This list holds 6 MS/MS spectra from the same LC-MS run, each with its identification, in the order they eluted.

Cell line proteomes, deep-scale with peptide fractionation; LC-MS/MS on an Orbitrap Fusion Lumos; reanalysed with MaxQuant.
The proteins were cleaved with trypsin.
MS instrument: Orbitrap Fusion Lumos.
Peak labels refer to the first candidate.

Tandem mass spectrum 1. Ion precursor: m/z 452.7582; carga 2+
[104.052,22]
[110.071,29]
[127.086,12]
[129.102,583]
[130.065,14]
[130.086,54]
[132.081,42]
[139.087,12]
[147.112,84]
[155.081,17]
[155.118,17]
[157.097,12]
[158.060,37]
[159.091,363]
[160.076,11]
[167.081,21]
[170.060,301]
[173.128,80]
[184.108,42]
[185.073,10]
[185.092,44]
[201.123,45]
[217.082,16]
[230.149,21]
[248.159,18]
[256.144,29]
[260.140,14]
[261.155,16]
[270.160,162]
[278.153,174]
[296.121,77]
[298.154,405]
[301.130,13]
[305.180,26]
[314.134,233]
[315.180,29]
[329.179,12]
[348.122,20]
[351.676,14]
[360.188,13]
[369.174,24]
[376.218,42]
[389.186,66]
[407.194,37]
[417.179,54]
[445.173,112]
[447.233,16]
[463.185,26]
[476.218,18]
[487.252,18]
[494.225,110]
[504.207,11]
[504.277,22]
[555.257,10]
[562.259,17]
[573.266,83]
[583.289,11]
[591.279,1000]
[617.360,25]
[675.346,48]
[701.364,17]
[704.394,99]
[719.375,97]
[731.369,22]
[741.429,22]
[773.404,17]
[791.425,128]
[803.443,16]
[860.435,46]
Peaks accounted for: 147.112 (y1) | 248.159 (y2) | 305.180 (y3) | 376.218 (y4) | 504.277 (y5) | 617.360 (y6) | 704.394 (y7) | 791.425 (y8) | 201.123 (b2) | 129.102 (y1-H2O) | 130.086 (y1-NH3) | 230.149 (y2-H2O) | 487.252 (y5-NH3) | 173.128 (a2)
Call: LSSLQAGTK [strong]
Mods: none
Chemical formula: C38H69N11O14
Monoisotopic mass: 903.5025 Da
Matched intensity: 23%
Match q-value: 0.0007
Another precursor seems to contribute: WKPSEMK [z=2] - 278.153 (y2) | 315.180 (b2) | 407.194 (y3) | 494.225 (y4) | 591.279 (y5) | 719.375 (y6)

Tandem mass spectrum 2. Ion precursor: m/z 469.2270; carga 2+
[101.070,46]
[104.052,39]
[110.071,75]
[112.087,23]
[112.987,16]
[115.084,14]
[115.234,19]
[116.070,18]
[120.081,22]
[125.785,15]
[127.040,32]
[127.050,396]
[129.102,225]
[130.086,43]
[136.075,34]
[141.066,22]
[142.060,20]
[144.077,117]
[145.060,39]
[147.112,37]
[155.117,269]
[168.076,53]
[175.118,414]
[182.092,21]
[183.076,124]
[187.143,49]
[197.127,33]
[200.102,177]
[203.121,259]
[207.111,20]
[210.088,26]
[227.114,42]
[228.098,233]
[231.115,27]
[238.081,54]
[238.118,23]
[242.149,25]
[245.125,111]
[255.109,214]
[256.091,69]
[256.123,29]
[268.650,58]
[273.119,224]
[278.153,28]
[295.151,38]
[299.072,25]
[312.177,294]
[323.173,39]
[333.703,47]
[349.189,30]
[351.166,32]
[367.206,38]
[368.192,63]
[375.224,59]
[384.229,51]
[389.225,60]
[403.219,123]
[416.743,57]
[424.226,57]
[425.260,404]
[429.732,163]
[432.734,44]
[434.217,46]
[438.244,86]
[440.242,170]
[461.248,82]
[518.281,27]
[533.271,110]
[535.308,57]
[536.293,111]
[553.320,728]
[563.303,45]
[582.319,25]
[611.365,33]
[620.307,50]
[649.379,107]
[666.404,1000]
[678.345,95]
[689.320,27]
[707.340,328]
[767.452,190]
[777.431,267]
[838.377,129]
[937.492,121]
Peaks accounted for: 147.112 (y1) | 278.153 (y2) | 349.189 (y3) | 533.271 (y5) | 620.307 (y6) | 707.340 (y7) | 838.377 (y8) | 231.115 (b2) | 129.102 (y1-H2O) | 130.086 (y1-NH3) | 689.320 (y7-H2O) | 203.121 (a2) | 104.052 (immonium M)
Call: VMSSPSAMK [strong]
Mods: none
Chemical formula: C38H68N10O13S2
Monoisotopic mass: 936.4409 Da
Matched intensity: 14%
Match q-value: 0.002

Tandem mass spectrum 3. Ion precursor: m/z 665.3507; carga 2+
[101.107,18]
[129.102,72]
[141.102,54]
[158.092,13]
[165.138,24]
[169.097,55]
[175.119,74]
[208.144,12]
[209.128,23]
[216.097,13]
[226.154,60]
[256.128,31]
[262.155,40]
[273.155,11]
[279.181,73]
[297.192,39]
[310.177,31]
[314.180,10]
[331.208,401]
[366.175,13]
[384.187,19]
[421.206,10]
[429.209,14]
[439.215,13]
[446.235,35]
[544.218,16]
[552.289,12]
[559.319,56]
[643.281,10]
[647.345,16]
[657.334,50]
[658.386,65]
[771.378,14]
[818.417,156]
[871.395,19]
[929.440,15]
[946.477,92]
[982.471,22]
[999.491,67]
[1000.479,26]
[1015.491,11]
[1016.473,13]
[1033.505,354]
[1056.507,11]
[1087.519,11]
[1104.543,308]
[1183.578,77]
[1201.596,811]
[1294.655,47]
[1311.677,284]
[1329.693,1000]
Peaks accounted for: 175.119 (y1) | 331.208 (y3) | 446.235 (y4) | 559.319 (y5) | 658.386 (y6) | 818.417 (y7) | 946.477 (y8) | 1033.505 (y9) | 1104.543 (y10) | 1201.596 (y11) | 226.154 (b2) | 297.192 (b3) | 771.378 (b7) | 999.491 (b9) | 1056.507 (b10) | 158.092 (y1-NH3) | 314.180 (y3-NH3) | 429.209 (y4-NH3) | 929.440 (y8-NH3) | 1015.491 (y9-H2O) | 1016.473 (y9-NH3) | 1087.519 (y10-NH3) | 1183.578 (y11-H2O) | 208.144 (b2-H2O) | 209.128 (b2-NH3) | 279.181 (b3-H2O) | 982.471 (b9-NH3) | 101.107 (a1) | 1329.693 (precursor) | 141.102 (PA-CO internal) | 169.097 (PA internal) | 216.097 (SQ internal) | 256.128 (PAS internal) | 384.187 (PASQ internal) | 544.218 (PASQC(cam) internal) | 643.281 (PASQC(cam)V internal)
Call: KPASQC(cam)VLDGVR [very strong]
Mods: carbamidomethylation on C6
Chemical formula: C55H96N18O18S
Monoisotopic mass: 1328.6871 Da
Matched intensity: 86%
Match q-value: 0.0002

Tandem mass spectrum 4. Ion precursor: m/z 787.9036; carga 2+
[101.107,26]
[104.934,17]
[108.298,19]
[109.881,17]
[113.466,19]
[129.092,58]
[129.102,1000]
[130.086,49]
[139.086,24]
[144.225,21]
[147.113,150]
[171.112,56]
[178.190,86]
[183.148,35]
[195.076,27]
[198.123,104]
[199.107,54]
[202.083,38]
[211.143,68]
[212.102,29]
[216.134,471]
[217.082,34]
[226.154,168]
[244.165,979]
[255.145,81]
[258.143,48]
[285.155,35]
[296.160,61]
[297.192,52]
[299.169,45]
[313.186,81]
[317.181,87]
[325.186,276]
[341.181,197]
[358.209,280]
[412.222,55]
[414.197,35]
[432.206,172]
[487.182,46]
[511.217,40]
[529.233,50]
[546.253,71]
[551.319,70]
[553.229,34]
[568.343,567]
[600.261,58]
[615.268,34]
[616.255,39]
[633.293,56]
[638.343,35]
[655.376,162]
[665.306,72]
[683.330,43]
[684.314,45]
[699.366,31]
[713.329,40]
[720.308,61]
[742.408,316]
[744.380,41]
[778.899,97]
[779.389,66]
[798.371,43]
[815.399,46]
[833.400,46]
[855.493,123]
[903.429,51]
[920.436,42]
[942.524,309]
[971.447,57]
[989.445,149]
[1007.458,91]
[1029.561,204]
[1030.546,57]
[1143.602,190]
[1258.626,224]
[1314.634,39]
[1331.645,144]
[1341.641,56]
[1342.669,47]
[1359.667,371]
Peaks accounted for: 147.113 (y1) | 244.165 (y2) | 358.209 (y3) | 568.343 (y5) | 655.376 (y6) | 742.408 (y7) | 855.493 (y8) | 942.524 (y9) | 1029.561 (y10) | 1143.602 (y11) | 1258.626 (y12) | 1359.667 (y13) | 744.380 (y14++) | 216.134 (b2) | 317.181 (b3) | 432.206 (b4) | 546.253 (b5) | 633.293 (b6) | 720.308 (b7) | 833.400 (b8) | 920.436 (b9) | 1007.458 (b10) | 1331.645 (b13) | 129.102 (y1-H2O) | 130.086 (y1-NH3) | 226.154 (y2-H2O) | 341.181 (y3-NH3) | 551.319 (y5-NH3) | 638.343 (y6-NH3) | 198.123 (b2-H2O) | 199.107 (b2-NH3) | 299.169 (b3-H2O) | 414.197 (b4-H2O) | 529.233 (b5-NH3) | 615.268 (b6-H2O) | 616.255 (b6-NH3) | 815.399 (b8-H2O) | 989.445 (b10-H2O) | 1314.634 (b13-NH3) | 778.899 (precursor-H2O++) | 779.389 (precursor-NH3++) | 183.148 (PL-CO internal) | 202.083 (NS internal) | 211.143 (PL internal) | 212.102 (NP internal) | 217.082 (TD internal) | 325.186 (PLN internal) | 101.107 (immonium K)
Call: SKTDNSSLSSPLNPK [very strong]
Mods: none
Chemical formula: C65H111N19O26
Monoisotopic mass: 1573.7948 Da
Matched intensity: 84%
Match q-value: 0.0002

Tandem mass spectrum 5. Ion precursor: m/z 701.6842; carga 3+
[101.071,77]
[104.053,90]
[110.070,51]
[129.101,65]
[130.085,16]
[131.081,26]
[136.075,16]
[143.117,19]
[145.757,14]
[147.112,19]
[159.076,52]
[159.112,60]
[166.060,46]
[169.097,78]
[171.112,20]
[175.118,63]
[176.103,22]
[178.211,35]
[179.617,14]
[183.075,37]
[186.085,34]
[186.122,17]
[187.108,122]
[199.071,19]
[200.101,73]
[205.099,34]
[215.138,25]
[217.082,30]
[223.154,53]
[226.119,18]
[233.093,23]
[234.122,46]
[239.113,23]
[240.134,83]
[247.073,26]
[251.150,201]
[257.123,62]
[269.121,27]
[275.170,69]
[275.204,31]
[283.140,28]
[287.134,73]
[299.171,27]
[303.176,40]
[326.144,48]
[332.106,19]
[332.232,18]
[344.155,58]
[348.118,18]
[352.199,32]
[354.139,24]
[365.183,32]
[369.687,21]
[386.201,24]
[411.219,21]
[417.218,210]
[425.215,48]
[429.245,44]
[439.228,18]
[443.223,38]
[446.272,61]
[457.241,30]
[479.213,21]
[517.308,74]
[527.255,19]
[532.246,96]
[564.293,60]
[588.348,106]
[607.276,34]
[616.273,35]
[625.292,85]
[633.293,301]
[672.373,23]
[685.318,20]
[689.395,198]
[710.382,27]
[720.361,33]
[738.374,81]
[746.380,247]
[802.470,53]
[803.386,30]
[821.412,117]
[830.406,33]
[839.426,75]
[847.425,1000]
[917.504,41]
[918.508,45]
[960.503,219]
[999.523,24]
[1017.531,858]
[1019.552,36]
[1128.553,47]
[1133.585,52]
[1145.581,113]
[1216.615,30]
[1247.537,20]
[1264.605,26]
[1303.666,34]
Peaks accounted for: 147.112 (y1) | 275.204 (y2) | 332.232 (y3) | 446.272 (y4) | 517.308 (y5) | 588.348 (y6) | 689.395 (y7) | 802.470 (y8) | 917.504 (y9) | 1133.585 (y11) | 1264.605 (y12) | 251.150 (b2) | 352.199 (b3) | 625.292 (b6) | 738.374 (b7) | 369.687 (b7++) | 839.426 (b8) | 129.101 (y1-H2O) | 130.085 (y1-NH3) | 429.245 (y4-NH3) | 672.373 (y7-NH3) | 607.276 (b6-H2O) | 720.361 (b7-H2O) | 821.412 (b8-H2O) | 411.219 (b8-H2O++) | 223.154 (a2) | 710.382 (a7) | 257.123 (AAN internal) | 332.106 (DTD internal) | 104.053 (immonium M) | 110.070 (immonium H) | 918.508 (y9 13C)
Call: LHTTGDLTMDTDLTAANGKK [very strong]
Mods: none
Chemical formula: C87H147N25O33S
Monoisotopic mass: 2102.0314 Da
Matched intensity: 26%
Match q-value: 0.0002

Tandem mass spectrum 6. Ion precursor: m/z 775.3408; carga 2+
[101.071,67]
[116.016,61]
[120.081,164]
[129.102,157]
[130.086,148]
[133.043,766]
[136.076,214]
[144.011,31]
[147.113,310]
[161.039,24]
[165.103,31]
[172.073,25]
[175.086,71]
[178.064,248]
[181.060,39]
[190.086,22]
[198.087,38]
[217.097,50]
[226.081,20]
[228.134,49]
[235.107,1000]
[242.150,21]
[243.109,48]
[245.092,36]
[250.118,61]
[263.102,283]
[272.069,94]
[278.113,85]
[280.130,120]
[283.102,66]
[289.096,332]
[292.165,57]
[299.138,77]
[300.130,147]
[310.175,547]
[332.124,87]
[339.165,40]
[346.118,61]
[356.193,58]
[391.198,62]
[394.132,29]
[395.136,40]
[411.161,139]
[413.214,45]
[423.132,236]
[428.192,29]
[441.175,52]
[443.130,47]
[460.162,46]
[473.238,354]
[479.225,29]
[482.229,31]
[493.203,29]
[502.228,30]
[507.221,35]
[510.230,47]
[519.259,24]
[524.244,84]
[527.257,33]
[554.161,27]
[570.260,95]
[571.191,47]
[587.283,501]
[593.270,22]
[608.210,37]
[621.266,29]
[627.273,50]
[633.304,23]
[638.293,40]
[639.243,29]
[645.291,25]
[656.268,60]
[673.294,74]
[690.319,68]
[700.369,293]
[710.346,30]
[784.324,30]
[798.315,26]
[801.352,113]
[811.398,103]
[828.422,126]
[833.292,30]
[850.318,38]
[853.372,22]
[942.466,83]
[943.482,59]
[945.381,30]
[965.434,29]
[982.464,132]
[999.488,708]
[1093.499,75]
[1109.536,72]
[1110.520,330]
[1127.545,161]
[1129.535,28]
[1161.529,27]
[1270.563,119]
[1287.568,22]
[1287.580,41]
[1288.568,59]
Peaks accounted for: 147.113 (y1) | 310.175 (y2) | 473.238 (y3) | 587.283 (y4) | 700.369 (y5) | 828.422 (y6) | 942.466 (y7) | 999.488 (y8) | 1127.545 (y9) | 1287.580 (y10) | 263.102 (b2) | 423.132 (b3) | 608.210 (b5) | 850.318 (b7) | 129.102 (y1-H2O) | 130.086 (y1-NH3) | 292.165 (y2-H2O) | 570.260 (y4-NH3) | 811.398 (y6-NH3) | 982.464 (y8-NH3) | 1110.520 (y9-NH3) | 245.092 (b2-H2O) | 833.292 (b7-NH3) | 945.381 (b8-H2O) | 235.107 (a2) | 395.136 (a3) | 172.073 (GN internal) | 228.134 (LN internal) | 242.150 (QL internal) | 243.109 (NQ internal) | 250.118 (NY-CO internal) | 278.113 (NY internal) | 289.096 (C(cam)Q internal) | 300.130 (QGN internal) | 346.118 (C(cam)QG internal) | 356.193 (NQL internal) | 391.198 (LNY internal) | 413.214 (GNQL internal) | 441.175 (NYY internal) | 460.162 (C(cam)QGN internal) | 519.259 (QLNY internal) | 101.071 (immonium Q) | 120.081 (immonium F) | 133.043 (immonium C(cam)) | 136.076 (immonium Y)
Call: DFC(cam)QGNQLNYYK [very strong]
Mods: carbamidomethylation on C3
Chemical formula: C68H96N18O22S
Monoisotopic mass: 1548.6667 Da
Matched intensity: 74%
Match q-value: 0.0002